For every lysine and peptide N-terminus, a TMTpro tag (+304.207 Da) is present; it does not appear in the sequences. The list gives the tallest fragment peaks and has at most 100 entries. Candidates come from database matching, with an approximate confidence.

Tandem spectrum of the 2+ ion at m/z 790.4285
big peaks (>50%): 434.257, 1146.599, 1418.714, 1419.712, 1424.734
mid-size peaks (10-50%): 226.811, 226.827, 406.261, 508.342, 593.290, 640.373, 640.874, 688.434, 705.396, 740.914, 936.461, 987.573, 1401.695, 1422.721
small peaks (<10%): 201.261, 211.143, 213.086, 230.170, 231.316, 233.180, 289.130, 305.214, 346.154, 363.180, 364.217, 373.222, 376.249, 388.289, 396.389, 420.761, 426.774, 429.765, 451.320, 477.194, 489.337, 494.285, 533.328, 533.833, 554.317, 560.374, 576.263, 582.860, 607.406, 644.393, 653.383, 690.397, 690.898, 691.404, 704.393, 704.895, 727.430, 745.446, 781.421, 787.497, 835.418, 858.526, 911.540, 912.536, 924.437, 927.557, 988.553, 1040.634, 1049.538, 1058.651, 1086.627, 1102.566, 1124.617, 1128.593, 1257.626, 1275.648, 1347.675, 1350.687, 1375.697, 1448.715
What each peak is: 363.180 is y3, 593.290 is y5, 835.418 is y7, 936.461 is y8, 1049.538 is y9, 1146.599 is y10, 434.257 is b1, 644.393 is b3, 745.446 is b4, 858.526 is b5, 987.573 is b6, 1086.627 is b7, 289.130 is y2-17, 346.154 is y3-17, 477.194 is y4-17, 576.263 is y5-17, 1128.593 is y10-18, 727.430 is b4-18, 406.261 is a1, 781.421 is prec-18^2+, 554.317 is internal PLTLE, 653.383 is internal PLTLEV, 305.214 is intact tag
Best match: EPLTLEVMGMR
Confidence in the match: secure
Other candidates: none close
Calculated monoisotopic mass: 1578.8434 Da
Mass error: -0.6 ppm
Explained intensity: 33%
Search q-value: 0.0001
Source protein: Hypothetical zinc metalloprotease (Bd3787, Q6MGY2)
Position in protein: 278-288

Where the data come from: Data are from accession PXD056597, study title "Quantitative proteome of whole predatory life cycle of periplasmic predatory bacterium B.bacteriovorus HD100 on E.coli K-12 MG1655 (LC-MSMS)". Biological source: Bdellovibrio bacteriovorus HD100. The protease here was trypsin. The mass spectrometer was Orbitrap Fusion Lumos.